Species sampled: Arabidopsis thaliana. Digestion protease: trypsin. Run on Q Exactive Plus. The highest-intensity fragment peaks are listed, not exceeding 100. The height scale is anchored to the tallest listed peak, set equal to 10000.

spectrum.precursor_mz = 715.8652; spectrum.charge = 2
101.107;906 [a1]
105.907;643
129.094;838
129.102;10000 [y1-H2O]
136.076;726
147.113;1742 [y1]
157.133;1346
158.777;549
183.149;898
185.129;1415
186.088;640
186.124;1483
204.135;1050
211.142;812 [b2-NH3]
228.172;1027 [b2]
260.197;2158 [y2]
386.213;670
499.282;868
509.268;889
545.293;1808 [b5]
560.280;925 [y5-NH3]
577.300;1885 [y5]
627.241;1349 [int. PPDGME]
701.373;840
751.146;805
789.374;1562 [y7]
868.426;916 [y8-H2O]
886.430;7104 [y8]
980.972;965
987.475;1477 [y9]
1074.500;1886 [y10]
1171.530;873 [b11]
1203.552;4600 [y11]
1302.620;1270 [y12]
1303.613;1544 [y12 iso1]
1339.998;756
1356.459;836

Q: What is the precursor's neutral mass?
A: The neutral mass is 1429.716 Da, from (m/z − 1.00728) × 2.

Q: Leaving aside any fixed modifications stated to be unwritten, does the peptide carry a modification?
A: No, nothing to report.

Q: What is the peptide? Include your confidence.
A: KVESTPPDGMELK
How sure: 99%

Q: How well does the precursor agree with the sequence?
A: Compared with the calculated m/z (715.8634), the error amounts to +2.5 ppm.

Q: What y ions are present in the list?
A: y1, y2, y5, y7, y8, y9, y10, y11 and y12.

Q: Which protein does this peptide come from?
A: Protein SGT1 homolog B (SGT1B, Q9SUT5), residues 342 to 354.